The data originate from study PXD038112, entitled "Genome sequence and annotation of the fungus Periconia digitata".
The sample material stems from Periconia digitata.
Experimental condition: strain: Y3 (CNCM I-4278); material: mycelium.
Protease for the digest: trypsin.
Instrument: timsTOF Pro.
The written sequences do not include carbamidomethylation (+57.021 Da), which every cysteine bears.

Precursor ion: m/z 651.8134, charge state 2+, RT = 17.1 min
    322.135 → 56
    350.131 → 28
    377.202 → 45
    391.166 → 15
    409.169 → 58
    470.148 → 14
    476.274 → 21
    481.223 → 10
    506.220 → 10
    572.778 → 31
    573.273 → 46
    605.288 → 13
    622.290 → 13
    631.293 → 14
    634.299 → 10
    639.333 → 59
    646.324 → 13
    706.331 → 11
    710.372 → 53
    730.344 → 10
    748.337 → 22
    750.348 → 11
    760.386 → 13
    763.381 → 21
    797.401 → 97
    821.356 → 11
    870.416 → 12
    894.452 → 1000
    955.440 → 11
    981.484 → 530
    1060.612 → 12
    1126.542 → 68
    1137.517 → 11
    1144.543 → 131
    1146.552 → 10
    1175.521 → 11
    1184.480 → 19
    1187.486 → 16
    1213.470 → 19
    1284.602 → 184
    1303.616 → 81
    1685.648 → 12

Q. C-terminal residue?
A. Lysine, written K.

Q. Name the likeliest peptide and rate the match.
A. SAYSPSAYVTEK (firm, 99%)

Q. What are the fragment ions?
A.
y8 894.452
y9 981.484
y10 1144.543
y7 797.401
y10-18 1126.542
y5 639.333
b4 409.169
b3 322.135
y6 710.372
y3 377.202
y10^2 572.778
y4 476.274
b5 506.220

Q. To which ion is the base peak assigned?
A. The peak at m/z 894.452 comes from y8, that is, the last 8 residues (PSAYVTEK), charge 1+.

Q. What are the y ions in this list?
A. y3, y4, y5, y6, y7, y8, y9 and y10.

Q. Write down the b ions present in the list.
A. b3, b4 and b5.